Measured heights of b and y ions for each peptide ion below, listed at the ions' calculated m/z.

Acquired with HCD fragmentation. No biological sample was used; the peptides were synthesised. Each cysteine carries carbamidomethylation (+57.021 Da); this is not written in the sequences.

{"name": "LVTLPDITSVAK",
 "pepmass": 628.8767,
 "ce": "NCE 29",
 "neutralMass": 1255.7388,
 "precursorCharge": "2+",
 "mz_array": [147.113, 213.160, 218.150, 314.207, 317.218, 404.250, 415.735, 427.292, 472.277, 505.298, 572.335, 618.382, 733.409, 830.462, 943.546, 1044.594, 1143.662],
 "intensity_array": [2, 30, 2, 25, 1, 3, 26, 2, 3, 3, 1, 5, 4, 100, 12, 58, 3],
 "ion": ["y1", "b2", "y2", "b3", "y3", "y4", "y8^2", "b4", "y9^2", "y5", "y11^2", "y6", "y7", "y8", "y9", "y10", "y11"]}

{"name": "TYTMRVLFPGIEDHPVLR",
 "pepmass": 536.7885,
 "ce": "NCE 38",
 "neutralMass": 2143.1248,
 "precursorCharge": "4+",
 "mz_array": [175.119, 242.666, 265.118, 288.203, 311.195, 378.208, 387.271, 433.230, 433.234, 484.324, 489.772, 518.283, 566.809, 621.383, 640.343, 640.347, 653.308, 736.410, 752.376, 865.453, 865.460, 985.514, 1035.558],
 "intensity_array": [40, 6, 13, 7, 5, 4, 4, 5, 5, 100, 3, 18, 24, 66, 4, 4, 16, 25, 16, 39, 39, 5, 12],
 "ion": ["y1", "y4^2", "b2", "y2", "y5^2", "y10^3", "y3", "y7^2", "b7^2", "y4", "y8^2", "y9^2", "y10^2", "y5", "y11^2", "b11^2", "b5", "y6", "b6", "y7", "b7", "b17^2", "y9"]}

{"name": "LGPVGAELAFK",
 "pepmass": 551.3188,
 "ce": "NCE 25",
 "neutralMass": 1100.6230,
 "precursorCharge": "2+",
 "mz_array": [147.113, 171.113, 268.166, 294.181, 365.218, 367.234, 424.255, 466.266, 478.302, 494.777, 607.345, 624.335, 678.382, 735.404, 834.472, 931.525, 988.546],
 "intensity_array": [4, 4, 8, 2, 2, 17, 1, 100, 1, 21, 2, 2, 6, 31, 5, 4, 6],
 "ion": ["y1", "b2", "b3", "y2", "y3", "b4", "b5", "y9^2", "y4", "y10^2", "y5", "b7", "y6", "y7", "y8", "y9", "y10"]}